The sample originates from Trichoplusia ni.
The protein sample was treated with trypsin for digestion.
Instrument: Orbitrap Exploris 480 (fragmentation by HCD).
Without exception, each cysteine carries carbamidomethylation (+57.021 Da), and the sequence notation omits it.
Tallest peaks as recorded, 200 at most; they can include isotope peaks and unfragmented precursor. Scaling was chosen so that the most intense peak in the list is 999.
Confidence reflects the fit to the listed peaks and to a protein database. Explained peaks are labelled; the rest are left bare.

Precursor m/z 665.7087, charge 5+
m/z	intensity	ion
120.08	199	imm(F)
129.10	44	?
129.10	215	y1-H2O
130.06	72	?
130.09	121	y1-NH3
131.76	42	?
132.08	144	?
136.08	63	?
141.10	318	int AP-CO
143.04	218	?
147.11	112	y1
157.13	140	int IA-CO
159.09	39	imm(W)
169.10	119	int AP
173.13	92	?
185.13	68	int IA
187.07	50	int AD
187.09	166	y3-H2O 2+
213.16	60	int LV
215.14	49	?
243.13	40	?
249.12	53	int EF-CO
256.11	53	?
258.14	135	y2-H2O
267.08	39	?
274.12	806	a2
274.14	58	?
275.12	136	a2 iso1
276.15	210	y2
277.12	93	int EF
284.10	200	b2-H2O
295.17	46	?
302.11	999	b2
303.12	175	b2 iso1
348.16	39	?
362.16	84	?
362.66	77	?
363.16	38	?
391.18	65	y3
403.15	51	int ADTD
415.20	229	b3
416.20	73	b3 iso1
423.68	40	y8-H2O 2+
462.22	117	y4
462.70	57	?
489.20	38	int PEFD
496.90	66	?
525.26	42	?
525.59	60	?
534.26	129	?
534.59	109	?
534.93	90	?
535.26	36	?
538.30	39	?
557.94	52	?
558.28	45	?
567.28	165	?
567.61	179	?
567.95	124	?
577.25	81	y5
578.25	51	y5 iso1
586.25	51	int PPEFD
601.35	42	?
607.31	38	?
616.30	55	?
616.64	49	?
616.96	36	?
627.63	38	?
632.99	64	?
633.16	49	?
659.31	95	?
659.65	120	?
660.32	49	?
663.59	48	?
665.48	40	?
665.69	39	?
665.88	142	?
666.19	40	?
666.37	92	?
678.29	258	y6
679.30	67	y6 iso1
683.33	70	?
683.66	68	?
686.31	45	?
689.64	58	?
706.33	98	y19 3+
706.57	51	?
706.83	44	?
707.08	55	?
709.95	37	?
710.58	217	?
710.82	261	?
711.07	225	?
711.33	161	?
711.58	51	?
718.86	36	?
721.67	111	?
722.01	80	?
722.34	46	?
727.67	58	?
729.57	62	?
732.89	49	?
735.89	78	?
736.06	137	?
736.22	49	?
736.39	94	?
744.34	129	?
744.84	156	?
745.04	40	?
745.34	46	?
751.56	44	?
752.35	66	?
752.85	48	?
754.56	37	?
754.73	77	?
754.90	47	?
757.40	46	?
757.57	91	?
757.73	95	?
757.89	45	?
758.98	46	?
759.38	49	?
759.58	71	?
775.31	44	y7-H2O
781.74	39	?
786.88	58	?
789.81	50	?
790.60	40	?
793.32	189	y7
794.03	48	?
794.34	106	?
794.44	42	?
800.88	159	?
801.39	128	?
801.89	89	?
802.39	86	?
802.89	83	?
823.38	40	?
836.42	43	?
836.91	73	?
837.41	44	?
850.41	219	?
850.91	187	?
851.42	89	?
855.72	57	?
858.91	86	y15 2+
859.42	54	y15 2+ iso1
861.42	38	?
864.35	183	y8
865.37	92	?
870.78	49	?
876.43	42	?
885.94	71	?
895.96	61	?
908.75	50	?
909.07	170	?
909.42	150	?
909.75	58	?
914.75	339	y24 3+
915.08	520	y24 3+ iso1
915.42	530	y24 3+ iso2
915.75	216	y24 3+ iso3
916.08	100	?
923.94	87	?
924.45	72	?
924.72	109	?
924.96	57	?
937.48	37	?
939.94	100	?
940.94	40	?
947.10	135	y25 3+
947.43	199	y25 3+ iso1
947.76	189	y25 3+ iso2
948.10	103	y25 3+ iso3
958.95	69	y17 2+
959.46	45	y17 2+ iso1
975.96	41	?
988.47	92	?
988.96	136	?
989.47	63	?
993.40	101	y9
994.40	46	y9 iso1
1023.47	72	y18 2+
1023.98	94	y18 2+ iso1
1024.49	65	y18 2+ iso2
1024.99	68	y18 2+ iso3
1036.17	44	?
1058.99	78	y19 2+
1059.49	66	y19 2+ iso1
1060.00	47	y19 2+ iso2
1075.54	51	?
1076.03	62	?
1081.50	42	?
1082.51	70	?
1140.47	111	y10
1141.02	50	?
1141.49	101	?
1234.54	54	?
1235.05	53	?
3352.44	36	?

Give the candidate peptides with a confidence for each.
DWIAPPEFDHAEAEARHLVFEADTDADEK (prob. 99%)

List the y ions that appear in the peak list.
y1, y2, y3, y4, y5, y6, y7, y8, y9, y10, y15, y17, y18, y19, y24 and y25.

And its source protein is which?
Reticulocalbin-3 (LOC113508566, A0A7E5X2Q6), residues 263 to 291.

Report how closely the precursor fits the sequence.
The calculated m/z is 665.7074, so the error is +1.9 ppm.